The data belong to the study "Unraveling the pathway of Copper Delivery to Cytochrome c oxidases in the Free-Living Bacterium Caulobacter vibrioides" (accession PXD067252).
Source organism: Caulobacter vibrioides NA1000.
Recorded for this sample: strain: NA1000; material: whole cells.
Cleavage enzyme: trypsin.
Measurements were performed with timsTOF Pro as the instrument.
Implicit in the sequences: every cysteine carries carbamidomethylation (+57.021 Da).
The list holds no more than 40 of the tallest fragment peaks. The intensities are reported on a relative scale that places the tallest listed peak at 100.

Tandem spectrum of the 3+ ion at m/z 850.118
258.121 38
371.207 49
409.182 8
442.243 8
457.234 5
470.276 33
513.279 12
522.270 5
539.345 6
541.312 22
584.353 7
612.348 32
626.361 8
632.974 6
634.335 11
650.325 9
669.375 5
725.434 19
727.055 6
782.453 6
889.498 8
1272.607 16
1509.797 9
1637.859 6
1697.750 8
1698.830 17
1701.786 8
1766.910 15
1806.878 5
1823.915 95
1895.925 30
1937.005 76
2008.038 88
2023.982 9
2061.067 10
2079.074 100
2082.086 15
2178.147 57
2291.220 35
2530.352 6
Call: AWLVAALGEQGANQHLAAISTALDK 90%
Modified residues: none; Formula: C113H182N32O35; Cleavages seen: 11 of 24; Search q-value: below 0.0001; Protein's organism: Caulobacter vibrioides; Stretches of unproven order: A1-W2, G11-L16, A17-I19, S20-K25
Assigned peaks:
258.121 → b2
371.207 → b3
470.276 → b4
541.312 → b5
584.353 → a6
612.348 → b6
634.335 → y6
725.434 → b7
782.453 → b8
889.498 → y9
1509.797 → y15
1637.859 → y16
1766.910 → y17
1806.878 → y18-NH3
1823.915 → y18
1937.005 → y19
2008.038 → y20
2061.067 → y21-H2O
2079.074 → y21
2178.147 → y22
2291.220 → y23